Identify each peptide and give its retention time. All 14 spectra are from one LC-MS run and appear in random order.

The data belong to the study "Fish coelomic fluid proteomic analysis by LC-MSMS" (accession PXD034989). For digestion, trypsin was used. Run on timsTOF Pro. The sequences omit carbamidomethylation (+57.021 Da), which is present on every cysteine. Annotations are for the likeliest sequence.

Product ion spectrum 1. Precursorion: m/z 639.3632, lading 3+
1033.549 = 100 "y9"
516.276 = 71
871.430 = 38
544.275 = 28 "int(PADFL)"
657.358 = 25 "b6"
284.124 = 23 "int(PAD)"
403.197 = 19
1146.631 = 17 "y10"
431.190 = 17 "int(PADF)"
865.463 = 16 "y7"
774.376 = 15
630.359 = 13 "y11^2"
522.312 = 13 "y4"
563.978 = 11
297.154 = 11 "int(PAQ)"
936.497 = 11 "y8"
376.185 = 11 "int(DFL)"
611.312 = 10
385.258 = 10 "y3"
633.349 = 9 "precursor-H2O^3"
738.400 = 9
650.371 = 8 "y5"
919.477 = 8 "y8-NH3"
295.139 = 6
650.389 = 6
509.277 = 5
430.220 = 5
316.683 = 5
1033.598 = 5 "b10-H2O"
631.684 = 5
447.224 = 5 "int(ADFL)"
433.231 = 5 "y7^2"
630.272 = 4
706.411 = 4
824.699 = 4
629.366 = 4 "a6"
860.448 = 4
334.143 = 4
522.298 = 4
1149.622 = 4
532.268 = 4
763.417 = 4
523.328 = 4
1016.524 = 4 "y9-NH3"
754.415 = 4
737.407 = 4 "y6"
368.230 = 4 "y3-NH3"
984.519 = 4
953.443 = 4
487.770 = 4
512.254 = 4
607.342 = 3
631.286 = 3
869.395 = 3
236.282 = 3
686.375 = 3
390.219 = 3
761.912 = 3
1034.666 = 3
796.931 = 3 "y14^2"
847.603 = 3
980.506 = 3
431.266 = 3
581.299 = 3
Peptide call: LIPADFLIPAQSQHPIR [99%]
RT (min): 73.4

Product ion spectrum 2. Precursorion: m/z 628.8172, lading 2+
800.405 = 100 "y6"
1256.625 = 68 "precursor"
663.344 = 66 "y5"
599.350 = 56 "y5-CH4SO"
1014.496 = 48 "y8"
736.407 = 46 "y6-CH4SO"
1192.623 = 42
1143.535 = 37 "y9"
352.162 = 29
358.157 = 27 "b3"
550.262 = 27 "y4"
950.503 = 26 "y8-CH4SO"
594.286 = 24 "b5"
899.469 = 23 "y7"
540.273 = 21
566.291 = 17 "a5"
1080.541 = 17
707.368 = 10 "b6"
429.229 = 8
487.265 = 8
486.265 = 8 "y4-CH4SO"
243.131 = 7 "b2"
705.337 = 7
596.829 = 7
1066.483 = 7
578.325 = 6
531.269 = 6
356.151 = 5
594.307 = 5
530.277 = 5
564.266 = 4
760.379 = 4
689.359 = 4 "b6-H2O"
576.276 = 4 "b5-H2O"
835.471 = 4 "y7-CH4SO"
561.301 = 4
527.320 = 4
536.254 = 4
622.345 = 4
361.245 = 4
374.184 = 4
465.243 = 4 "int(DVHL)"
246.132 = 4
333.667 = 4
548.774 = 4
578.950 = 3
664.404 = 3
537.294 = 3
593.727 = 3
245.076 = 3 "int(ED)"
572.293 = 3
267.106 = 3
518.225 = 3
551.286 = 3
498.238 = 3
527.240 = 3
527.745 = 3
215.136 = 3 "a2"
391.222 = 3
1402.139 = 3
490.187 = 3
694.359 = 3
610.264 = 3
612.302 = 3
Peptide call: IEDVHLLM(+15.99)DR [99%]
RT (min): 35.5

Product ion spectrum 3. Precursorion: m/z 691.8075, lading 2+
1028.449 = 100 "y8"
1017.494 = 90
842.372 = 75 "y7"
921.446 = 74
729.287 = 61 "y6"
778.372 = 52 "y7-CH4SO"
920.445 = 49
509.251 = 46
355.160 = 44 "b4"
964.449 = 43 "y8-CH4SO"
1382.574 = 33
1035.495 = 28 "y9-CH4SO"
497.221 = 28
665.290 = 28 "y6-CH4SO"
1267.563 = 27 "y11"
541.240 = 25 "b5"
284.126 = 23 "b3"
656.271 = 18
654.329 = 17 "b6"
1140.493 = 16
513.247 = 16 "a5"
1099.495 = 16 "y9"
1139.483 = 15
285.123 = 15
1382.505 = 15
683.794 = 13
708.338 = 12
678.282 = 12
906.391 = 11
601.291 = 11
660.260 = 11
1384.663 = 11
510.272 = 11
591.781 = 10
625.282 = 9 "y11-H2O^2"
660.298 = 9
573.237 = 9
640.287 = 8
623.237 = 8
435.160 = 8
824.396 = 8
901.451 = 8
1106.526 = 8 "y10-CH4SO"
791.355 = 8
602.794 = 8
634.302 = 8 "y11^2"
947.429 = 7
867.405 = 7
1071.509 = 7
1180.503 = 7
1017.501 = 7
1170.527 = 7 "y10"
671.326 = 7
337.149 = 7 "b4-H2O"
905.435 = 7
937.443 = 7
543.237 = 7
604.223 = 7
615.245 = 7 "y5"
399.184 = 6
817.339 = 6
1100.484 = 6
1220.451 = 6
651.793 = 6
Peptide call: DPAAWLNM(+15.99)M(+15.99)SSK [99%]
RT (min): 45.4

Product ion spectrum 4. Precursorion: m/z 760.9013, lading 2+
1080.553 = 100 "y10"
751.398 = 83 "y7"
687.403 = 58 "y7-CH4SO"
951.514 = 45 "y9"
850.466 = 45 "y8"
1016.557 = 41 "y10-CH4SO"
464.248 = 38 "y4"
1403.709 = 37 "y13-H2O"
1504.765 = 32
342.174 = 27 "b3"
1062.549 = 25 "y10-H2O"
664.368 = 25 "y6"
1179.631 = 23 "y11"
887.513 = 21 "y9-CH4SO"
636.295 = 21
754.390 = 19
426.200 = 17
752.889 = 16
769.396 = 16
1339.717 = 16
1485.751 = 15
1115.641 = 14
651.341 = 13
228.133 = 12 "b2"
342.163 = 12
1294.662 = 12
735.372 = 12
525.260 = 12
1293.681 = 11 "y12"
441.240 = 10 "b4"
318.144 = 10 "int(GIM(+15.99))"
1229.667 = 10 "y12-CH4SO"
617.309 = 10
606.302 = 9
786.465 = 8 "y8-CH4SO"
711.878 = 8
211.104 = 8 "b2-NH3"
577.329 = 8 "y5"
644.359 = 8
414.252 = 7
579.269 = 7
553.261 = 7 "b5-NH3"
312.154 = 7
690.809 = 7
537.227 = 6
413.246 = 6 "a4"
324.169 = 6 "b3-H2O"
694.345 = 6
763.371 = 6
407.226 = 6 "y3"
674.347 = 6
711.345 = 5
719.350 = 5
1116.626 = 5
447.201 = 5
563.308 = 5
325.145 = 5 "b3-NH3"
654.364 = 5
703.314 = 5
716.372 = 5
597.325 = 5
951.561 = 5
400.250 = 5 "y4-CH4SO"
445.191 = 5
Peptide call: VQNVETVSSLGIM(+15.99)K [99%]
RT (min): 45.2

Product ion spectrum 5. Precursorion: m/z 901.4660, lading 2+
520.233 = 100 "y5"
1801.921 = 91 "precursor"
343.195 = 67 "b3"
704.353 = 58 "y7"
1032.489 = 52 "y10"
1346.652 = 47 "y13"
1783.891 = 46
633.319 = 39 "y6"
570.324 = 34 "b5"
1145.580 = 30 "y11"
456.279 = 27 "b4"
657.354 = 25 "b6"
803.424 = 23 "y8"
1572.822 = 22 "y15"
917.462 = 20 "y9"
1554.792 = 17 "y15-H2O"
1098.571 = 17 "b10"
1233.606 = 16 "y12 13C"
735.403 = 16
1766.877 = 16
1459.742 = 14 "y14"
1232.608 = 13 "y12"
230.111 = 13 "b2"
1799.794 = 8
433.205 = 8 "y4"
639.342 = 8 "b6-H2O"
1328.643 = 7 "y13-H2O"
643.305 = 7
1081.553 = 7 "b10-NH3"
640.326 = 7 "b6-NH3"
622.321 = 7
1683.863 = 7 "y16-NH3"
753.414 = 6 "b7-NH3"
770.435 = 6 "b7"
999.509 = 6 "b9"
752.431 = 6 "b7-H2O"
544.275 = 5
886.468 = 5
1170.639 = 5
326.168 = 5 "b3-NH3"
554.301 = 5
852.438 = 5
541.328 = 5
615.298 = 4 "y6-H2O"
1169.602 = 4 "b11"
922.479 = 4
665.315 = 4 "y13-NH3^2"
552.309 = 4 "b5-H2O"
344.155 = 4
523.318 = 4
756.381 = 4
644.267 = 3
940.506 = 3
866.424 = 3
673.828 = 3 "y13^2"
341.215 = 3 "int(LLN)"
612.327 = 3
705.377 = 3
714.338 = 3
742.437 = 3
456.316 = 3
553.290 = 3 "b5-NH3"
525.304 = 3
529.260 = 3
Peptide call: TQLLNSLDNVAISDGNK [99%]
RT (min): 65.8

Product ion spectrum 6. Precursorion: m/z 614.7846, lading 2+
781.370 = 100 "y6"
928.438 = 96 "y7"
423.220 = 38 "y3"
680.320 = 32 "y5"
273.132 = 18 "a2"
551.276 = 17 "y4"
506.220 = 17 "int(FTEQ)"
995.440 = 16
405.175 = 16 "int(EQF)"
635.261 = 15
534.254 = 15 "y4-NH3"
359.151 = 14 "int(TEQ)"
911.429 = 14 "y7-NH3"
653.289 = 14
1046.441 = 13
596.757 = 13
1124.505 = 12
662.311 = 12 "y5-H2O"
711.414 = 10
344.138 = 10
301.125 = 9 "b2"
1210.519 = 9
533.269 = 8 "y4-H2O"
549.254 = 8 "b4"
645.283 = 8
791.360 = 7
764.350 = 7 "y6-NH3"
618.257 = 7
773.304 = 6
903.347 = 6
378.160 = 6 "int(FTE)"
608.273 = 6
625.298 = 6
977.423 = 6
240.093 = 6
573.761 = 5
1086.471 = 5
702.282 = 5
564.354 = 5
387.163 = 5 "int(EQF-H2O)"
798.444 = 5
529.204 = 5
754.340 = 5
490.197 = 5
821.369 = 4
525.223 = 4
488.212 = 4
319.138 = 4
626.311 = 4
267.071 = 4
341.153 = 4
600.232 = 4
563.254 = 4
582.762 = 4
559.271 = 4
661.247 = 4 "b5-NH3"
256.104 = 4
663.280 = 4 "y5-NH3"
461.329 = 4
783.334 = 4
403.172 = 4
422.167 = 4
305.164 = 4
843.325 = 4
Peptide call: NWFTEQFEK [99%]
RT (min): 64.4

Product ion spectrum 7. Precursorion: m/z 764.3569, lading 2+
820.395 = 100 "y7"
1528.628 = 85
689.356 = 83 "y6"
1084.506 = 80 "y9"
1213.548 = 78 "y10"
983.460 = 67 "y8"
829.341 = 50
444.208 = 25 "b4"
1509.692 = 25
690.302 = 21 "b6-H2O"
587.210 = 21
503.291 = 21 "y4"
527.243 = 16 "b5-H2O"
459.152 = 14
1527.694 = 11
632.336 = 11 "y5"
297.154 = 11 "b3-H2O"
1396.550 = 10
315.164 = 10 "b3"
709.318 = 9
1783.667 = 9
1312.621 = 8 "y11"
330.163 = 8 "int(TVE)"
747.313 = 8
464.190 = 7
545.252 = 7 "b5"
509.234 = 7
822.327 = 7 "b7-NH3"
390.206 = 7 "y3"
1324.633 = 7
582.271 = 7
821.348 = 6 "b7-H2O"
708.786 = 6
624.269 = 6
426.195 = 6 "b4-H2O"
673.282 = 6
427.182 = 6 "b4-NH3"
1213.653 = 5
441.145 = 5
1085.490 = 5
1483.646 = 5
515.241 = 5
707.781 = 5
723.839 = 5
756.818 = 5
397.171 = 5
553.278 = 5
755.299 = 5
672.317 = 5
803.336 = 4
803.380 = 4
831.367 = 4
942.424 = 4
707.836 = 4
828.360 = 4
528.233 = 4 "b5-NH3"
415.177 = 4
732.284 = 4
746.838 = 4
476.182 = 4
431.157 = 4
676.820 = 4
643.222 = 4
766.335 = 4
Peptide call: NTVETYMGELQSR [99%]
RT (min): 53.6

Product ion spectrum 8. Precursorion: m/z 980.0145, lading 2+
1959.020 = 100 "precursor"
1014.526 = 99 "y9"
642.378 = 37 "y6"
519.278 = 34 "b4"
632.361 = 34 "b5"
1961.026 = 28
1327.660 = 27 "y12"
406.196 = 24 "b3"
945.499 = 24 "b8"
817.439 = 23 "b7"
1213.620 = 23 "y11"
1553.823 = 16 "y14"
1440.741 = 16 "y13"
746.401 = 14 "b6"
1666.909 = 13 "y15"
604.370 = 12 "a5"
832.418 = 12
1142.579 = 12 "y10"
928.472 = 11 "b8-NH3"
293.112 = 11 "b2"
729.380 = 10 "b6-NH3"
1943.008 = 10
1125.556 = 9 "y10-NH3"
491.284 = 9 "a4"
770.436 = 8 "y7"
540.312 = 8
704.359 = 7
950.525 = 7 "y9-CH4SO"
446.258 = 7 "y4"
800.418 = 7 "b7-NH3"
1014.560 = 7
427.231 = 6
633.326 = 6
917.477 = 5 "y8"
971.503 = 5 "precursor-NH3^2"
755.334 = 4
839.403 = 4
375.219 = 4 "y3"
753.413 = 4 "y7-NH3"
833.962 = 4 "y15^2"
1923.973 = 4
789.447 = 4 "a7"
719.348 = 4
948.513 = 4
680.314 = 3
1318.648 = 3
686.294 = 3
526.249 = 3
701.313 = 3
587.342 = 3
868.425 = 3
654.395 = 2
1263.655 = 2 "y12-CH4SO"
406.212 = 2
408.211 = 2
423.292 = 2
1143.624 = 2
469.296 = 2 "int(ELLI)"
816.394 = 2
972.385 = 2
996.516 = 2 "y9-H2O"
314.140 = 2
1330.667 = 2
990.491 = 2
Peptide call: YELLINAQPM(+15.99)QPVADLK [99%]
RT (min): 71.0

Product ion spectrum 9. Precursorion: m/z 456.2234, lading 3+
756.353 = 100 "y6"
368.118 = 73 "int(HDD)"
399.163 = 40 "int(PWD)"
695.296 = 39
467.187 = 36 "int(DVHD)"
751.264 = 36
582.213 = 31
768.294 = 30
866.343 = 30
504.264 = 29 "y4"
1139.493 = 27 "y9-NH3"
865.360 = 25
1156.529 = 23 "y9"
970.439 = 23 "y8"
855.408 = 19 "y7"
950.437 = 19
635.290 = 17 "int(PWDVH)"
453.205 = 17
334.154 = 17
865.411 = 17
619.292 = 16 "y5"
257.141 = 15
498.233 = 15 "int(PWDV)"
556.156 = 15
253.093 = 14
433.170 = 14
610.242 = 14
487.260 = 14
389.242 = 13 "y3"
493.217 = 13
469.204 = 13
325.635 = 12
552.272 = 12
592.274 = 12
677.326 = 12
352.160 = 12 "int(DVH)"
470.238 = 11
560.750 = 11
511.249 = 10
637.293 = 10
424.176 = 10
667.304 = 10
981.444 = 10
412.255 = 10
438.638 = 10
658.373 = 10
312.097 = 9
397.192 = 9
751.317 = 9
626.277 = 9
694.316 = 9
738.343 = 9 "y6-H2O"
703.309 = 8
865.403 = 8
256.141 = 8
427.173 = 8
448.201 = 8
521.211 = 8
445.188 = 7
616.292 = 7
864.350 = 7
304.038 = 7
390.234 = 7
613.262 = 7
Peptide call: IPWDVHDDIEK [99%]
RT (min): 45.9

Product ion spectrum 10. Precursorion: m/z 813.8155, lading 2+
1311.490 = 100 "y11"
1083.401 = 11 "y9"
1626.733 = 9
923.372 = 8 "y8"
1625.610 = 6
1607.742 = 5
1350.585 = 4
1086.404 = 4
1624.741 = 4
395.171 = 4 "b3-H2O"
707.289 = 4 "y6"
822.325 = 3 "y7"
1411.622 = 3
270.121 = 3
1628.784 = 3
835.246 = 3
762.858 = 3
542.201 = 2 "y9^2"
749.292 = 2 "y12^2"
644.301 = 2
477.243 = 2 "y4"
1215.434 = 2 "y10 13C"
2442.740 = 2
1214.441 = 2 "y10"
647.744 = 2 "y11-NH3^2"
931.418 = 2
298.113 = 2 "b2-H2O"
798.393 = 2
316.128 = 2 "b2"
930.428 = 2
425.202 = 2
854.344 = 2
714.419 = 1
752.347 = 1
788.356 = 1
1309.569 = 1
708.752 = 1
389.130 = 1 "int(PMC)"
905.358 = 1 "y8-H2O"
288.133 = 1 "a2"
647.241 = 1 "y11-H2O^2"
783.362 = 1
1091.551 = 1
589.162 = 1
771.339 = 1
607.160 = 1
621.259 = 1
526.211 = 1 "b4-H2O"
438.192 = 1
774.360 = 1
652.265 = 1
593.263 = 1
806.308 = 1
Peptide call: EWPMCTDDDWGSK [99%]
RT (min): 59.9

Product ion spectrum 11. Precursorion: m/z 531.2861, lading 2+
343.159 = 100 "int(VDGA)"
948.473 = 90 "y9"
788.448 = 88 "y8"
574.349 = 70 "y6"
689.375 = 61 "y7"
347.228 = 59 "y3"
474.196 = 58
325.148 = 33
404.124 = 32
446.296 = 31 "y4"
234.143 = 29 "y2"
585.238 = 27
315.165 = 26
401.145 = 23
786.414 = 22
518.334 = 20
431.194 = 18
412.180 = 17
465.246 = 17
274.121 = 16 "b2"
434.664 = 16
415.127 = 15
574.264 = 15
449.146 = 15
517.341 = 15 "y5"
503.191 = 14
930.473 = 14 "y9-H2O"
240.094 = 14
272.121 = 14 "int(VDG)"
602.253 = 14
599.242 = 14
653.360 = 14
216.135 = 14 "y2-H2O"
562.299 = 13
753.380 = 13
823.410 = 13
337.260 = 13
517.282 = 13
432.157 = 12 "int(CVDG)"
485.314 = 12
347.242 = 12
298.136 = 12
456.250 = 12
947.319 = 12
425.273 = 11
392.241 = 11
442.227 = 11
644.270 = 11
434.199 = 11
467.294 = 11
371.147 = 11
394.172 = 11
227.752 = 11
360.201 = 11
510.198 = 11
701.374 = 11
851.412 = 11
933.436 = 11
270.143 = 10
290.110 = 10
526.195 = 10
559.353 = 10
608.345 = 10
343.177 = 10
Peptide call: ICVDGAVLSK [99%]
RT (min): 40.1

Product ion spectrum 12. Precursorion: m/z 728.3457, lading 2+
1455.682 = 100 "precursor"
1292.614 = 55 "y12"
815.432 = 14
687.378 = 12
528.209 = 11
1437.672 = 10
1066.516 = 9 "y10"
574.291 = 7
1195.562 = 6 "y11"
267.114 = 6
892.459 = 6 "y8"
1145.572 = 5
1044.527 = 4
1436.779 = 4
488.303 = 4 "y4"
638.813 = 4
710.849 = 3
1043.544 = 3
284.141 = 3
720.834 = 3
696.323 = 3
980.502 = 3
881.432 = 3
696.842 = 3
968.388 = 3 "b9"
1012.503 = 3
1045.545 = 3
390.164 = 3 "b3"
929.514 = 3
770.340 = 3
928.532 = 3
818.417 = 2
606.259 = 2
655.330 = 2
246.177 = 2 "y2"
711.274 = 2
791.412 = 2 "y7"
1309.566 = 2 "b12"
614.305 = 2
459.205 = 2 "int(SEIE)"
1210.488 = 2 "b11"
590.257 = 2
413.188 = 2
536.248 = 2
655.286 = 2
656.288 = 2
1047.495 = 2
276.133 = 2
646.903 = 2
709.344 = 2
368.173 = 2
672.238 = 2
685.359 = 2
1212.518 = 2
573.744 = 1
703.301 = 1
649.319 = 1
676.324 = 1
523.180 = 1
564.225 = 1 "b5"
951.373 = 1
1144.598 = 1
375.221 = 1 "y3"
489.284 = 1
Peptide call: YPESSTSSEIEVK [99%]
RT (min): 29.8

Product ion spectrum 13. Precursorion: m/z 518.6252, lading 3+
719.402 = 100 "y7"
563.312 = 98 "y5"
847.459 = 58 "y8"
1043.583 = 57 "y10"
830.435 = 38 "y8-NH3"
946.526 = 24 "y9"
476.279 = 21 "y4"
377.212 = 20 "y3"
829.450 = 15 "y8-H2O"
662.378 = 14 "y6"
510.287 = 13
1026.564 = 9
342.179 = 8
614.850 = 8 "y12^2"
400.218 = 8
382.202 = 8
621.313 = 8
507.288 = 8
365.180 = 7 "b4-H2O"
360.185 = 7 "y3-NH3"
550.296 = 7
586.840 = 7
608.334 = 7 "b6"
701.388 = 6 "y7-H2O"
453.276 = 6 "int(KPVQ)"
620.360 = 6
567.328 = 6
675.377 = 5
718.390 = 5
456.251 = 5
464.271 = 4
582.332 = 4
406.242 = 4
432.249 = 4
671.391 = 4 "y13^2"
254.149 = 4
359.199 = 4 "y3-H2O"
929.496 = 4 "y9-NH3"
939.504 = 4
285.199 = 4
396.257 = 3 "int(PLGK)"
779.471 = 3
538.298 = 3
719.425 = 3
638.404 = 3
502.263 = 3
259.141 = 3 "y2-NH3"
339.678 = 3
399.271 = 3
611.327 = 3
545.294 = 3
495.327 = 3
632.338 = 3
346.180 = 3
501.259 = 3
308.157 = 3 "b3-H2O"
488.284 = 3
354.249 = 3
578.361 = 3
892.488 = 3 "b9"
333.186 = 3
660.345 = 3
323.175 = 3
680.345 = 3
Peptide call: DPLGKPVQGVSVTTR [99%]
RT (min): 36.4

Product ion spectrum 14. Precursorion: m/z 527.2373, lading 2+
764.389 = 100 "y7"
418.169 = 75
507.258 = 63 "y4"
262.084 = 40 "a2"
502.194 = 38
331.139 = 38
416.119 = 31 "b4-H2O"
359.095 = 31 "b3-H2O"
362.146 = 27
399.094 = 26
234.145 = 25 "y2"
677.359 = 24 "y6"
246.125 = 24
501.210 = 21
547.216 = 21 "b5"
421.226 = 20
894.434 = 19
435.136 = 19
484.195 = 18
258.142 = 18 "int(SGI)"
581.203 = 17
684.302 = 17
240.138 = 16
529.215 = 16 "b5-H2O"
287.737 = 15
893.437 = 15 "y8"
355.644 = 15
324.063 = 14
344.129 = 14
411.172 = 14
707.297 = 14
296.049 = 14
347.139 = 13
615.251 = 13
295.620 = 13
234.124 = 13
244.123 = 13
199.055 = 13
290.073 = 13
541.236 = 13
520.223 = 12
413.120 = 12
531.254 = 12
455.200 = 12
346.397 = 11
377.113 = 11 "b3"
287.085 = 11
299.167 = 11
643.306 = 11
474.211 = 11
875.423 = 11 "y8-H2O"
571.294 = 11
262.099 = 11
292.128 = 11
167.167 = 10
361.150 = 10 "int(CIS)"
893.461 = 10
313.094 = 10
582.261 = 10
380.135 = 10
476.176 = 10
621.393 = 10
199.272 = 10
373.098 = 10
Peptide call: CESGICISK [99%]
RT (min): 17.4